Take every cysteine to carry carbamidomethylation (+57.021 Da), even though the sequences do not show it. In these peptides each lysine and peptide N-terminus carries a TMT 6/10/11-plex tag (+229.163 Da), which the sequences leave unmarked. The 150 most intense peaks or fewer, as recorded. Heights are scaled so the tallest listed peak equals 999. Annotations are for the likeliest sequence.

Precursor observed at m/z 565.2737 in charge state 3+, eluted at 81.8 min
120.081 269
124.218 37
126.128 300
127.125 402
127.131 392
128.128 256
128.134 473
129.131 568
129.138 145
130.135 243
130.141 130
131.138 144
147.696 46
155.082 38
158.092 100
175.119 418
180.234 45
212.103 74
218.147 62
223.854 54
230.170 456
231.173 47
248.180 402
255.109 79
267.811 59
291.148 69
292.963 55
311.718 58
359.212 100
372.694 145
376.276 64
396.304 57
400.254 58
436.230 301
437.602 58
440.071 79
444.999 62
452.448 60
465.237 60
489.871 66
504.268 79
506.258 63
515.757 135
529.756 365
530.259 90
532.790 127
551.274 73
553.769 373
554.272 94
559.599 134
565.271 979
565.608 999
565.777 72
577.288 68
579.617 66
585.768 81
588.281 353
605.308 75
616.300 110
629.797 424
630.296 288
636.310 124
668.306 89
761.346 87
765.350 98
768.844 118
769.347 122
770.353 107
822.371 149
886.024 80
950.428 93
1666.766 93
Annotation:
565.61	precursor^3 isotope
565.27	precursor^3
129.13	reporter ion
128.13	reporter ion
230.17	tag ion
629.80	b9^2
175.12	y1
127.13	reporter ion
127.13	reporter ion
553.77	y9^2
529.76	b7^2
588.28	b3
436.23	y3
126.13	reporter ion
630.30	b9^2 isotope
120.08	Imm-F
128.13	reporter ion
130.14	reporter ion
822.37	y7
129.14	reporter ion
372.69	b4^2
131.14	reporter ion
559.60	precursor-17^3
130.14	reporter ion
636.31	y5
359.21	b1
158.09	y1-17
765.35	y6
554.27	y9^2 isotope
950.43	y8
530.26	b7^2 isotope
668.31	y11^2
465.24	b6^2
231.17	tag ion isotope
Call: ENDRQGEAEFNR (prob. 99%)
Calculated mass: 1692.8019 Da
Bond coverage: 8 of 11
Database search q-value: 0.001
From protein: Alpha-actinin-4 (ACTN4, O43707)
Protein positions: 802-813
Organism: Homo sapiens
Termini: one end was not made by the enzyme
Residues whose order the peaks leave open: N2-D3, A8-E9, F10-N11

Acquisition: Species of origin: Homo sapiens. Sample conditions: material: lung tissue; clinical group: never-smoker lung adenocarcinoma without EGFR or ALK alteration; extract: tryptic peptides, high-pH reversed-phase fraction, global proteome; fraction: 17. Protease for the digest: trypsin. The mass spectrometer used was Q Exactive, with HCD as the fragmentation method.